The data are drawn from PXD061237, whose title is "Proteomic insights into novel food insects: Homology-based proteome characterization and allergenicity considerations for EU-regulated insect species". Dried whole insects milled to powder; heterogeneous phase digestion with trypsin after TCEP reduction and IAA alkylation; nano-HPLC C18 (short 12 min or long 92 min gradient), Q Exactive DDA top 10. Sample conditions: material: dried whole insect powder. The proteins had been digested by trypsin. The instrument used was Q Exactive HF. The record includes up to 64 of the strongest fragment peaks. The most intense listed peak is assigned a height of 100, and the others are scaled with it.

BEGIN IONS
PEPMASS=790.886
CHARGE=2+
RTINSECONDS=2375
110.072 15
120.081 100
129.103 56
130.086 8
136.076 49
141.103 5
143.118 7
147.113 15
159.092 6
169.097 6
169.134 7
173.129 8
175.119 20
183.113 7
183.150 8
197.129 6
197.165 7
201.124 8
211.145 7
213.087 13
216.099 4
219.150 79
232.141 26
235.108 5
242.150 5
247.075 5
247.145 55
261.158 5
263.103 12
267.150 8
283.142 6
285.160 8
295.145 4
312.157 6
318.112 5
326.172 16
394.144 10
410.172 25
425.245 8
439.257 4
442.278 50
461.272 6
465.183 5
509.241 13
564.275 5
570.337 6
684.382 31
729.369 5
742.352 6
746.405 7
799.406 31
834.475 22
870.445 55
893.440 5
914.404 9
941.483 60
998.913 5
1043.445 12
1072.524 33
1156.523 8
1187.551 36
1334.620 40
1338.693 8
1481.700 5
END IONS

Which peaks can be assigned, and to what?
y1+ +R (175.119); y2+ +G (232.141); y4+ +PI (442.278); y5+ +Q (570.337); y6+ +N (684.382); y7+ +D (799.406); y8+ +A (870.445); y9+ +A (941.483); y10+ +M (1072.524); y11+ +D (1187.551); y12+ +F (1334.620); y13+ +F (1481.700); b2+ +VF (247.145); b4+ +FD (509.241); a2+ (219.150); int. PI-CO (183.150); int. PI (211.145); int. FD-CO (235.108); int. DM (247.075); int. FD (263.103); int. FF-CO (267.150); int. FF (295.145); int. DMA (318.112); int. FDM (394.144); int. FFD (410.172); int. FDMA (465.183); immonium F (120.081)

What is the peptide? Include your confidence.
{"VFFDMAADNQPIGR": 0.99}

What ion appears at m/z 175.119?
The ion at m/z 175.119 is y1+, corresponding to the last residue (R), charge 1+.

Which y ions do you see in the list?
y1, y2, y4, y5, y6, y7, y8, y9, y10, y11, y12 and y13.